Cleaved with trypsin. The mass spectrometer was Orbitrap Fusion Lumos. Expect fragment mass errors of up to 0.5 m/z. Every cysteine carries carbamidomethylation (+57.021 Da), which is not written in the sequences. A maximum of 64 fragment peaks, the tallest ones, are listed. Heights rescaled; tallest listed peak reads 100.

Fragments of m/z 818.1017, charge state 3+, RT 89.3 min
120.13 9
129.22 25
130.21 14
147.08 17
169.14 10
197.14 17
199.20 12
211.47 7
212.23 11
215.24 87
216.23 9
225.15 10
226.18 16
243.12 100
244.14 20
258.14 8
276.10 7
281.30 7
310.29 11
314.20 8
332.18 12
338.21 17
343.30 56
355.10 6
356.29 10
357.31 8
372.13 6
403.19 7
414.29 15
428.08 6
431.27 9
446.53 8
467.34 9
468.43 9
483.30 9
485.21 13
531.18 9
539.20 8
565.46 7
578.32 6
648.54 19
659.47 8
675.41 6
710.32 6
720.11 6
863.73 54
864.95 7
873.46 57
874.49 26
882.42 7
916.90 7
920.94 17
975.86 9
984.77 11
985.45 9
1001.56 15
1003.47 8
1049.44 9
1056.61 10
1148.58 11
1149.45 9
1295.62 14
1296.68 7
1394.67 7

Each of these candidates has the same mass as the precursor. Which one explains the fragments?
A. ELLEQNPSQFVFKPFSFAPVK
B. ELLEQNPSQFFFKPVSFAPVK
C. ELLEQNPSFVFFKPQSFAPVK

Answer: C

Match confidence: firm, 99%
Ion assignments: 120.13 immonium F; 147.08 y1; 215.24 a2; 225.15 b2-H2O; 243.12 b2; 281.30 y5++; 338.21 b3-H2O; 343.30 y3; 356.29 b3; 414.29 y4; 485.21 b4; 648.54 y11++; 710.32 b6-NH3; 863.73 y15++; 873.46 y8; 874.49 y8 iso1; 920.94 y16++; 984.77 y17++; 1001.56 y9; 1049.44 y18++; 1148.58 y10; 1149.45 y10 iso1; 1295.62 y11; 1296.68 y11 iso1; 1394.67 y12